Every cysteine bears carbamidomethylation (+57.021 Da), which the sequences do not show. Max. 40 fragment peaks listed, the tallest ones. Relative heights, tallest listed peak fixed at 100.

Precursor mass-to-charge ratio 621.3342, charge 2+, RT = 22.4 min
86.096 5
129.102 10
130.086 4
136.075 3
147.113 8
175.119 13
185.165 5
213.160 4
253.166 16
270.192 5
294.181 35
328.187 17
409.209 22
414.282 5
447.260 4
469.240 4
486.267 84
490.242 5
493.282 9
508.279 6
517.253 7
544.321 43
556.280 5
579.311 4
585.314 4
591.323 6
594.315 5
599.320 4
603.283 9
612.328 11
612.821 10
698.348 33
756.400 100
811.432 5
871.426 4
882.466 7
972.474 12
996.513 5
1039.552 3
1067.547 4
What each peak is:
y1	175.119
y5	544.321
y7	756.400
y8	871.426
y9	972.474
b2	270.192
b4	486.267
b6	698.348
b7	811.432
b8	882.466
b9	996.513
b10	1067.547
y10-NH3++	556.280
b2-NH3	253.166
b4-NH3	469.240
b9-NH3++	490.242
a10	1039.552
p-H2O++	612.328
p-NH3++	612.821
L/I immonium	86.096
Suggested sequence: IRTDPDLANAR
Estimated confidence: 0.99
Modified residues: none
Elemental formula: C51H88N18O18
Monoisotopic mass: 1240.6524 Da
Explained intensity: 68%
Bonds covered: 8 of 10
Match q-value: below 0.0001
Stretches of unproven order: I1-R2, P5-D6

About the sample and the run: Origin (species): Lathyrus oleraceus. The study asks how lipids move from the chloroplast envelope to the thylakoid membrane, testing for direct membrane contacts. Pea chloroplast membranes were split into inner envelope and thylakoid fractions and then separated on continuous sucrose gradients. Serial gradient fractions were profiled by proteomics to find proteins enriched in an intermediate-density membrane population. Recorded for this sample: material: chloroplast membrane fraction; extract: sucrose gradient membrane fraction, in-gel tryptic digest. The proteins underwent trypsin digestion. Instrument of acquisition: Orbitrap Eclipse.